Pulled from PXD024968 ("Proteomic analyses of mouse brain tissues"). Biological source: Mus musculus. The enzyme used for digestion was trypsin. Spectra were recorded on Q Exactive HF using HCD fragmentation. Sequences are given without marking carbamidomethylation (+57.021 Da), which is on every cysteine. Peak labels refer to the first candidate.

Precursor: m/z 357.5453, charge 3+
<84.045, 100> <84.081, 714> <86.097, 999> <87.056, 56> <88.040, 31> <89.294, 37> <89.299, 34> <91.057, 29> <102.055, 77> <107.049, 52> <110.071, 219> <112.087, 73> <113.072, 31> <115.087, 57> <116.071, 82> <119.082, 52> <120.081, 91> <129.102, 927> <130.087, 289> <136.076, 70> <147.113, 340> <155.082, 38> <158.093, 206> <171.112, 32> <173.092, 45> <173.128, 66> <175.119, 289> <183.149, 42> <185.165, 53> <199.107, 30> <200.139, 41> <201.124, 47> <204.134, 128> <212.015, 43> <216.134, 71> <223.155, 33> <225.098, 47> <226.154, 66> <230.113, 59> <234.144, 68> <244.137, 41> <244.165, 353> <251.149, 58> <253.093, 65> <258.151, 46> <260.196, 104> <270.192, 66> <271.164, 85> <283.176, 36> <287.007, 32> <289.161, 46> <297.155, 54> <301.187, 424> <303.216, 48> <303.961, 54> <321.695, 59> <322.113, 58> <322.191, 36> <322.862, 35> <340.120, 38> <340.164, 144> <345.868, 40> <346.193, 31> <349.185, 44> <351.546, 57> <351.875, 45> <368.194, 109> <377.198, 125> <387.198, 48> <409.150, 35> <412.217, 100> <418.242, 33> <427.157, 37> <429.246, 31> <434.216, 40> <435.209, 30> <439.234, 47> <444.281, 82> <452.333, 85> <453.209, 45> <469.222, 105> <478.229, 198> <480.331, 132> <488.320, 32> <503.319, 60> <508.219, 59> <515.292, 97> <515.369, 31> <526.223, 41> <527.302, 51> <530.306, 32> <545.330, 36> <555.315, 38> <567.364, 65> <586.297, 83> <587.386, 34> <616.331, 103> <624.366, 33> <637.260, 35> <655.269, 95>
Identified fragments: 84.05 is immonium Q-NH3, 84.08 is immonium K-NH3, 86.10 is immonium L/I, 129.10 is y_1-H2O, 130.09 is y_1-NH3, 147.11 is y_1, 200.14 is b_2, 226.15 is y_2-H2O, 244.17 is y_2, 283.18 is b_3-H2O, 301.19 is b_3, 321.70 is y_6 2+, 351.55 is prec-H2O 3+, 412.22 is b_4-NH3, 429.25 is b_4, 444.28 is y_4, 545.33 is y_5, 624.37 is y_6-H2O
Matches:
1. AKTQPTSLPK 0.99
Share of listed intensity explained: 47%
Bond coverage: 7 of 9
Organism: Mus musculus
Observed mass: 1069.614 Da
Order not shown by the fragments: A1-K2, S7-L8